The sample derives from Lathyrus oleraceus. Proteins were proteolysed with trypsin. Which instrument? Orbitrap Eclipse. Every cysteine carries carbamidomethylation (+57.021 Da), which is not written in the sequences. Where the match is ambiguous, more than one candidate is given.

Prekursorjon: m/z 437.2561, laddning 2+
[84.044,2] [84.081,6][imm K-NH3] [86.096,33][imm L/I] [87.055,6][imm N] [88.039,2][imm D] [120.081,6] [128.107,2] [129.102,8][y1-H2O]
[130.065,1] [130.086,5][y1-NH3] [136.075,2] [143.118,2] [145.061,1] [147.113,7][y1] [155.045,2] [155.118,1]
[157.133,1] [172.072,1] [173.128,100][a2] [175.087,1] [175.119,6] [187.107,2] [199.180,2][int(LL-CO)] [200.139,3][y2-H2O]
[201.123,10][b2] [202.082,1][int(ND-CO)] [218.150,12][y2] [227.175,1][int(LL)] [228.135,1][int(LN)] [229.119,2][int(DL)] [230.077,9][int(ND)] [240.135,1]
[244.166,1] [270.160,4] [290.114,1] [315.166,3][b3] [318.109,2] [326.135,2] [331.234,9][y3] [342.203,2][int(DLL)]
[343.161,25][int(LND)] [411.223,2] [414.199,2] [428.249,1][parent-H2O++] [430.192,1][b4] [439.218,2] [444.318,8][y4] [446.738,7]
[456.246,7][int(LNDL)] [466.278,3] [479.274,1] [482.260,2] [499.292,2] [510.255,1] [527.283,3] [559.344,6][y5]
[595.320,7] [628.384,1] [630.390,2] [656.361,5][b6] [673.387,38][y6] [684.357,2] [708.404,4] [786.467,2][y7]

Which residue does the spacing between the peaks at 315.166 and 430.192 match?
Here the gap is 115.026, a match for aspartate (D) with its residue mass of 115.027.

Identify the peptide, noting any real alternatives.
SLNDLLAK (confidence 0.99)

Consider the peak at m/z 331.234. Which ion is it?
Peak at m/z 331.234, assigned y3: the last 3 residues (LAK), charge 1+.

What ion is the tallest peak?
m/z 173.128 = a2; the first 2 residues (SL), charge 1+, minus CO.

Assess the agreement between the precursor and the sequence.
A theoretical m/z of 437.2556 puts the error at +1.0 ppm.